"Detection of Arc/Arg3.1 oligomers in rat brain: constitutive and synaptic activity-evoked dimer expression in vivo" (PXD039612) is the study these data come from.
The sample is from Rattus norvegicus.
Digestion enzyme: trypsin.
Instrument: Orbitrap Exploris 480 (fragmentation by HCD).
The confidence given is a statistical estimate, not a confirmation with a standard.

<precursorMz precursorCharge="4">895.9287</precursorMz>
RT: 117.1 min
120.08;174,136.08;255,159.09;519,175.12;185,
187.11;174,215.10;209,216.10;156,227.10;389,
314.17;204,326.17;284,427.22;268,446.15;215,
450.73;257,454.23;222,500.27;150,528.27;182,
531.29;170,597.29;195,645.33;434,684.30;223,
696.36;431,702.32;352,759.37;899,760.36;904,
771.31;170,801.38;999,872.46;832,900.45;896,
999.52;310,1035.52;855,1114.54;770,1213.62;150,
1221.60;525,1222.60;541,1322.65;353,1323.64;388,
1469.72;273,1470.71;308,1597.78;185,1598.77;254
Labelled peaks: 120.08 (imm. F) | 136.08 (imm. Y) | 159.09 (imm. W) | 175.12 (y1) | 187.11 (int VS) | 215.10 (int VD) | 216.10 (int SQ) | 227.10 (int PE) | 314.17 (int VVD) | 326.17 (int PEV) | 427.22 (b4) | 446.15 (int SQDD) | 454.23 (int PEVQ) | 528.27 (b5) | 531.29 (y4) | 645.33 (y5) | 684.30 (b6-H2O) | 702.32 (b6) | 759.37 (y6) | 801.38 (b7) | 872.46 (y7) | 900.45 (b8) | 999.52 (b9) | 1035.52 (y8) | 1114.54 (b10) | 1213.62 (b11) | 1221.60 (y9) | 1222.60 (y9 13C) | 1322.65 (y10) | 1323.64 (y10 13C) | 1469.72 (y11) | 1470.71 (y11 13C) | 1597.78 (y12) | 1598.77 (y12 13C)
Potential peptides: {"TPEVTC[+71.0371]VVVDVSQDDPEVQFTWYINNEQVR": 0.90}
Elemental formula: C157H238N40O54S; Monoisotopic mass: 3579.6828 Da; Precursor mass error: +0.8 ppm; Share of listed intensity explained: 86%; Measured neutral mass: 3579.686 Da